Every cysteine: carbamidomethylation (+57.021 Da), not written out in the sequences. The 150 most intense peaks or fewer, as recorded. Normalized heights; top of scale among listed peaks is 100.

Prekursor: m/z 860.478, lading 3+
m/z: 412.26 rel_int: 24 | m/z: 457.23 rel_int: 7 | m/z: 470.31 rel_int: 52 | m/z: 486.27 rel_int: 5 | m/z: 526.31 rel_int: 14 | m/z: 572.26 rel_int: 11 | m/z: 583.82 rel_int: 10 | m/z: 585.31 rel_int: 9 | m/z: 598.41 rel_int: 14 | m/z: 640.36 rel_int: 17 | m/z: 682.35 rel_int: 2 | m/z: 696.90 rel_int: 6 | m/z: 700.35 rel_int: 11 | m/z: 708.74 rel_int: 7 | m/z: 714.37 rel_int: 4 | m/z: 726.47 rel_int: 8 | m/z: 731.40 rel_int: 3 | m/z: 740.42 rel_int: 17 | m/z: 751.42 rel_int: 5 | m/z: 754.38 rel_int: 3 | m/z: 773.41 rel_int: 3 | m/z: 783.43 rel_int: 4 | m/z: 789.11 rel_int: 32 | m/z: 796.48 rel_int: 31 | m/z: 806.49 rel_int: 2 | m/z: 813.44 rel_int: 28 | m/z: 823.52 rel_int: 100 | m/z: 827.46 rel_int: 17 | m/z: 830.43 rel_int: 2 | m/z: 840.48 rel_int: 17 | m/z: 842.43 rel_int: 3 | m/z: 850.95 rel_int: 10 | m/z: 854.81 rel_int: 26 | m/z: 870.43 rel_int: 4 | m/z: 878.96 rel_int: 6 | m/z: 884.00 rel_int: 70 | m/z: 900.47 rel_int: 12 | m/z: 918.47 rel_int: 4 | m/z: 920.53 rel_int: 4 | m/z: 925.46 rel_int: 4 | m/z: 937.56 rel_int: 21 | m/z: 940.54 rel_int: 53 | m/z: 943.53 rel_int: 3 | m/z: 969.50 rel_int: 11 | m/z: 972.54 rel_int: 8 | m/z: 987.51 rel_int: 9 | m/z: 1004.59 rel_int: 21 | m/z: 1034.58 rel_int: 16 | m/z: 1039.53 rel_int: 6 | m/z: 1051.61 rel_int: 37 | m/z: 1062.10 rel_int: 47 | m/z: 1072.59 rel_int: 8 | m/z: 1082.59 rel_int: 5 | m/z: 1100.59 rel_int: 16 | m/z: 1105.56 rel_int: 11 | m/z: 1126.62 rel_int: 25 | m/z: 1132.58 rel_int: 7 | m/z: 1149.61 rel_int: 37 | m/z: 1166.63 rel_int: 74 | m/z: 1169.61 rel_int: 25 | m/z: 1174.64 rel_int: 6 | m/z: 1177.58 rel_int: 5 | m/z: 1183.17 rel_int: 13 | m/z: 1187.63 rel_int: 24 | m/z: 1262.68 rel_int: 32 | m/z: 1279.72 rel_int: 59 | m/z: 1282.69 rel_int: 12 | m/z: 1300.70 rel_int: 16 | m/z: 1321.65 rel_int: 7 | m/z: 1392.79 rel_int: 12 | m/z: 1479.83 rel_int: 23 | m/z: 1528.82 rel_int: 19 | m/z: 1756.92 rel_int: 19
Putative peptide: VDLEDKISSLSILDNNPQKPVVR (0.99)
Modified residues: none | Chemical formula: C112H191N31O38 | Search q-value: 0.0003 | Precursor neutral mass: 2578.412 Da
Fragment assignments: y4 470.31, y5 598.41, y6 726.47, y7 823.52, y7^2 412.26, y8 937.56, y9 1051.61, y9^2 526.31, y10 1166.63, y10^2 583.82, y11 1279.72, y11^2 640.36, y12 1392.79, y12^2 696.90, y13 1479.83, y13^2 740.42, y15^2 840.48, y16^2 884.00, y17^2 940.54, y18^2 1004.59, y19^2 1062.10, y20^2 1126.62, y20^3 751.42, y21^2 1183.17, y21^3 789.11, y22^3 827.46, b4 457.23, b5 572.26, b6 700.35, b7 813.44, b8 900.47, b9 987.51, b10 1100.59, b11 1187.63, b12 1300.70, b14 1528.82, b16 1756.92, b16^2 878.96, y7-17 806.49, y8-17 920.53, y9-17 1034.58, y10-17 1149.61, y11-17 1262.68, b6-18 682.35, b9-18 969.50, b10-18 1082.59, b11-18 1169.61, b11-18^2 585.31, b12-18 1282.69, b16-17^2 870.43, a10 1072.59, prec-17^3 854.81

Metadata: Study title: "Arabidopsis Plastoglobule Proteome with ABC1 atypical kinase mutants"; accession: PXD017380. The sample analysed here came from Arabidopsis thaliana. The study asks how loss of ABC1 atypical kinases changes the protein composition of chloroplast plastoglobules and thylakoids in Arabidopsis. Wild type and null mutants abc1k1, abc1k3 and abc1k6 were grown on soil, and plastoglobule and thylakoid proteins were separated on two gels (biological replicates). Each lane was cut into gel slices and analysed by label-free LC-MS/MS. Sample details: strain: Col-0; time: 2.5 weeks growth; medium: soil, 16 hour photoperiod. The protein sample was treated with trypsin for digestion. The mass spectrometer was Q Exactive.